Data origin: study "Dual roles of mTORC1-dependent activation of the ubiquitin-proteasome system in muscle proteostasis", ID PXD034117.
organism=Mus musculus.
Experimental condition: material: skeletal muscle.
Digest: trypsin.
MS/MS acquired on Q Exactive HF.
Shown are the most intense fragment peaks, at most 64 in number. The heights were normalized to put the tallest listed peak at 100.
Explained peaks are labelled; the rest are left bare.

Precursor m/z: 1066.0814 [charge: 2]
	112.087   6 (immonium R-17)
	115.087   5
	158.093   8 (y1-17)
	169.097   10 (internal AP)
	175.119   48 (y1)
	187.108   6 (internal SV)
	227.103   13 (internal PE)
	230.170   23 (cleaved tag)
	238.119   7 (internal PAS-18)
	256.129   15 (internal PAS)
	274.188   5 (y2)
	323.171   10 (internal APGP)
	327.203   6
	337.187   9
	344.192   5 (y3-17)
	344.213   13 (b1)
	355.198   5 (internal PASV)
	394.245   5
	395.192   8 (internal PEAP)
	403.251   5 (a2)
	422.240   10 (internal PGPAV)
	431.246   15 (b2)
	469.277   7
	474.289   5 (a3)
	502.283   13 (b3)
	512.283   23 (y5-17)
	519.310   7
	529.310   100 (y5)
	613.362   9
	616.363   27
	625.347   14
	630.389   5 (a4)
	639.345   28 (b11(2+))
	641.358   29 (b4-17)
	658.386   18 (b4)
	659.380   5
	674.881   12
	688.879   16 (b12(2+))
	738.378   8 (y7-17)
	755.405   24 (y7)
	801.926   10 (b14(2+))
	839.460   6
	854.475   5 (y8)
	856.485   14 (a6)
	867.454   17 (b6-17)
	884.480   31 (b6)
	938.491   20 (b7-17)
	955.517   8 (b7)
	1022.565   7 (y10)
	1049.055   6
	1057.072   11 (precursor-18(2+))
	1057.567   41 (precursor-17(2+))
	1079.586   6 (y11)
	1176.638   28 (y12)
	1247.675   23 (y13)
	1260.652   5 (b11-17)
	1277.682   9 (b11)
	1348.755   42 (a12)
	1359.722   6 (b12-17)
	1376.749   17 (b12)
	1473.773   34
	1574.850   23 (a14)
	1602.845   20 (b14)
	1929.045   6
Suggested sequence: [+229.1629]-NSARPEAPGPAVPEPASVR [99%]
Mods: a TMT 6/10/11-plex tag on the N-terminus; Mass error: +4.6 ppm; Intensity explained: 84%; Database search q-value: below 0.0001; Protein's organism: Mus musculus; Measured neutral mass: 2130.148 Da